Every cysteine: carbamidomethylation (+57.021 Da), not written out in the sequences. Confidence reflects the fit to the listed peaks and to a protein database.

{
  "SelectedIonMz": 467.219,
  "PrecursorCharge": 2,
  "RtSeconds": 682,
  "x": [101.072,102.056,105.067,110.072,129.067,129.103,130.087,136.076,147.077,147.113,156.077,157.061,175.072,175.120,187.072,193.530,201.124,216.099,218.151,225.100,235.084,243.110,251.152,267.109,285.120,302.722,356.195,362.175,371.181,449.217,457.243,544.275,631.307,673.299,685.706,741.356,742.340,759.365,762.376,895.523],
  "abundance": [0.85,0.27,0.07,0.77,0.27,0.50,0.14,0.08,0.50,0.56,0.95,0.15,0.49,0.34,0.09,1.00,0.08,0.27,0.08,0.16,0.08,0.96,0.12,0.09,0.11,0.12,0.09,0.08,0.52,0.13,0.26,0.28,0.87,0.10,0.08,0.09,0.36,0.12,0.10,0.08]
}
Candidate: SSQSSTLSH
Probability correct: 0.99
Monoisotopic mass: 932.4199 Da
Share of listed intensity explained: 64%
Backbone bonds with an ion: 7 of 8
Protein: Plakophilin-1 (PKP1, Q13835)
Location: 56-64
Observed mass: 932.423 Da
Fragment matches:
* 101.072 = Imm-Q
* 110.072 = Imm-H
* 147.077 = a2
* 156.077 = y1
* 157.061 = b2-H2O
* 175.072 = b2
* 201.124 = internal LS
* 216.099 = internal SQ
* 225.100 = y2-H2O
* 243.110 = y2
* 285.120 = b3-H2O
* 356.195 = y3
* 371.181 = y7-H2O 2+
* 457.243 = y4
* 544.275 = y5
* 631.307 = y6
* 741.356 = y7-H2O
* 742.340 = y7-NH3
* 759.365 = y7

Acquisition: organism=Homo sapiens. Sample conditions: material: saliva; clinical group: healthy. Frag. method: HCD.